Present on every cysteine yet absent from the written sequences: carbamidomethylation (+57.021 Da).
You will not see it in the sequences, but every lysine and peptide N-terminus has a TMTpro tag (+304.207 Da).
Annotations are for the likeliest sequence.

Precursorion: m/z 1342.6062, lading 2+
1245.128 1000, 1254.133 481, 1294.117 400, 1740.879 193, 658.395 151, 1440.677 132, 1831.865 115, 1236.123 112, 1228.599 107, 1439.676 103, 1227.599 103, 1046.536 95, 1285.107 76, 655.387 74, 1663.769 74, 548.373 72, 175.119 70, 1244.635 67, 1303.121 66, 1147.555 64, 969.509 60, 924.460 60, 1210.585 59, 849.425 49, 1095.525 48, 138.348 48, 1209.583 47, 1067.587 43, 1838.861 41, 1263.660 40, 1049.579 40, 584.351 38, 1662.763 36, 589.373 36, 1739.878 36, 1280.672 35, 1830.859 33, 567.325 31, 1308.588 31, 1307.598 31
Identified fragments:
175.119  y_1
584.351  y_6
655.387  y_7
969.509  y_11
1227.599  y_13
1439.676  y_15
589.373  b_2
924.460  b_5
567.325  y_6-NH3
1209.583  y_13-H2O
1662.763  y_18-H3PO4
1830.859  y_20-H3PO4
658.395  b_3-H3PO4
1147.555  b_8-H3PO4
1210.585  y_13-H2O isotope
1228.599  y_13 isotope
1440.677  y_15 isotope
Potential peptides:
1. QRS[Phospho]PAPGS[Phospho]PDEEGGAEAPAAGIR: strong
Error: +0.5 ppm
Explained intensity: 27%
Backbone bonds with an ion: 8 of 22
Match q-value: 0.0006
From protein: Synemin (SYNM, O15061)
Organism: Homo sapiens
Measured neutral mass: 2683.198 Da
Residues whose order the peaks leave open: Q1-R2, S3-A5, P6-S8, P9-D10, G13-E16, P18-I22

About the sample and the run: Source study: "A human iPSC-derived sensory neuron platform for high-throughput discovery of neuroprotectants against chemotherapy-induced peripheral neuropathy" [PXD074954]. Source organism: Homo sapiens. Sample conditions: run type: fraction series; extract: Fe-NTA phosphopeptide enrichment; fraction: 17. Proteolysis: trypsin. Precursors were fragmented using HCD; instrument: Orbitrap Ascend.